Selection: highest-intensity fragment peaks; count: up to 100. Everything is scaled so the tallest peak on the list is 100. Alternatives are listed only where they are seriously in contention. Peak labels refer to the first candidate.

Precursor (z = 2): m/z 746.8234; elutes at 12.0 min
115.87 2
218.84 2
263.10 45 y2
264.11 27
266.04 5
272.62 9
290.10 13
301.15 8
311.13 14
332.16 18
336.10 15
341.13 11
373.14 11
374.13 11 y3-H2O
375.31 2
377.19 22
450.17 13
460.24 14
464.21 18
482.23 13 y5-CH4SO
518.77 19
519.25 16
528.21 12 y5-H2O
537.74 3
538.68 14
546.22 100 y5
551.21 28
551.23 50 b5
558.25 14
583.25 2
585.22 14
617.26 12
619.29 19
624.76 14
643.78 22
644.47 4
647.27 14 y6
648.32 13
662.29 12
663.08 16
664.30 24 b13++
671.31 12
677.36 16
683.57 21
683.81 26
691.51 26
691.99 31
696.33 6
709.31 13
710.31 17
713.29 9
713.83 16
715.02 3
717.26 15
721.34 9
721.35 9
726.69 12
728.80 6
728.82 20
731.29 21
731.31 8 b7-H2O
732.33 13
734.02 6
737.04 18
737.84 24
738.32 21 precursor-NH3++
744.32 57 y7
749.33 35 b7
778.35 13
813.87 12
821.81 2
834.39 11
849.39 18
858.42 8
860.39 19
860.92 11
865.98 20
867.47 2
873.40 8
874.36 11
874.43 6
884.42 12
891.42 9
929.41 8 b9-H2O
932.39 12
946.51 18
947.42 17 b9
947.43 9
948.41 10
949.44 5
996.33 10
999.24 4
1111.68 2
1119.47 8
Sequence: HSDPNPTPTPGEPM(+15.99)
How sure: 90%
Alternative assignments: none
Elemental formula: C62H93N17O24S | Matched intensity: 29% | Bond coverage: 6 of 13 | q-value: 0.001 | Species: Cicer arietinum | Termini: one end was not made by the enzyme

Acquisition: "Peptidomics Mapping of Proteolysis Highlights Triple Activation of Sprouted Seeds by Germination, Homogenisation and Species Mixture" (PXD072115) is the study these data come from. The mass spectrometer used for acquisition was timsTOF Pro.